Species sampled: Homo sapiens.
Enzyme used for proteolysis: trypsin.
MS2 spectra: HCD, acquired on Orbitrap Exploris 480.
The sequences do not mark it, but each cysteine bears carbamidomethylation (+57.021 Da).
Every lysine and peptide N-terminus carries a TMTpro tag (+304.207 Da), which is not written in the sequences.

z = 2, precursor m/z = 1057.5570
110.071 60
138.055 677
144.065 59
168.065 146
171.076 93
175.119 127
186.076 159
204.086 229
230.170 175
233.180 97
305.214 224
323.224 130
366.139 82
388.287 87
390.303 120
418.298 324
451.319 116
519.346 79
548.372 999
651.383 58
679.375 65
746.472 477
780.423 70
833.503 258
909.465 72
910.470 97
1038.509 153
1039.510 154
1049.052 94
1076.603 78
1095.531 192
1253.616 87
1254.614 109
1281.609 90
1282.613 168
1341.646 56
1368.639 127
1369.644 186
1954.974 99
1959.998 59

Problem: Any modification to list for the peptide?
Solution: Nope.

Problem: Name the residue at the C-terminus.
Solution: Lysine, symbol K.

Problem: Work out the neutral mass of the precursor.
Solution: Subtract 1.00728 from the m/z and multiply the result by 2: 2113.099 Da.

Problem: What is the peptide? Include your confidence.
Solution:
#1 ITCTEEGWSPTPK, probability 0.99

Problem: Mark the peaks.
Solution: cleaved tag at 305.214, a(1) at 390.303, b(1) at 418.298, y(1) at 451.319, b(2) at 519.346, y(2) at 548.372, a(3) at 651.383, b(3) at 679.375, y(4) at 746.472, b(4) at 780.423, y(5) at 833.503, b(5) at 909.465, b(6) at 1038.509, b(6)+i at 1039.510, prec-NH3^2 at 1049.052, y(7) at 1076.603, b(7) at 1095.531, a(8) at 1253.616, a(8)+i at 1254.614, b(8) at 1281.609, b(9) at 1368.639, b(9)+i at 1369.644

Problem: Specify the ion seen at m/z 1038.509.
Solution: That's b(6) at m/z 1038.509, in other words the first 6 residues (ITCTEE), charge 1+.

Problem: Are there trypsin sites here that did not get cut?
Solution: None.

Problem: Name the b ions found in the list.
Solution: b1, b2, b3, b4, b5, b6, b7, b8 and b9.

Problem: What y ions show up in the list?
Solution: y1, y2, y4, y5 and y7.